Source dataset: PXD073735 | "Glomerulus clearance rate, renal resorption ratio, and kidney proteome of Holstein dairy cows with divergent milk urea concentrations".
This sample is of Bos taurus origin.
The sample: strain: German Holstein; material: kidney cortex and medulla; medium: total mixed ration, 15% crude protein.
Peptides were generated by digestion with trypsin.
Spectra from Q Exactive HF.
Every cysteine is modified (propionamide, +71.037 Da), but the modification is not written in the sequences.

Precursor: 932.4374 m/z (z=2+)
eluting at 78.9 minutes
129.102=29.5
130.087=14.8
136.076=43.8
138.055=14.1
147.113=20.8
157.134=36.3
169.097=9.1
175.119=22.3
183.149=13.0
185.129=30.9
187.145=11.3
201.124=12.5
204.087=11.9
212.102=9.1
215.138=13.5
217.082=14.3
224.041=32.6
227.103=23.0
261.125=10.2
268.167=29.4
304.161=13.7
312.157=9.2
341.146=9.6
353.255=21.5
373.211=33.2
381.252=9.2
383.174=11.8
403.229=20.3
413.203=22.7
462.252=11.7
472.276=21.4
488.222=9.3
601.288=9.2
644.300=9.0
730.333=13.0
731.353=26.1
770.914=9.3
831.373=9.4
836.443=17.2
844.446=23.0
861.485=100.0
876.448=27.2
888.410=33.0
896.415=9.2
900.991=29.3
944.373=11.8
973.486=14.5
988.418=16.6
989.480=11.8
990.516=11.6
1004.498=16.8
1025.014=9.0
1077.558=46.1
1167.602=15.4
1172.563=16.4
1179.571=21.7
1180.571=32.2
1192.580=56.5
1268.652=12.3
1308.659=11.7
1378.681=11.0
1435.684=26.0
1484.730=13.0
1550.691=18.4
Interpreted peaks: y1 +R at 175.119, y2 +E at 304.161, y3 +V at 403.229, y7 at 861.485, y8 +E at 990.516, y9 +S at 1077.558, y10 +D at 1192.580, y11 +W at 1378.681, y12 +G at 1435.684, y13 +D at 1550.691, b2 +AL at 185.129, y7-NH3 at 844.446, y8-NH3 at 973.486, y14-H2O++ at 831.373, y15-NH3++ at 888.410, a2 at 157.134
Top hit: ALEDGWDSEPFTLVER - 99%
Modified residues: none; Precursor error: -4.5 ppm; Explained intensity: 37%; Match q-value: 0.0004; Measured neutral mass: 1862.860 Da; Peptide ends: one end was not made by the enzyme; Order not fixed by the main ion series: A1-L2, P10-L13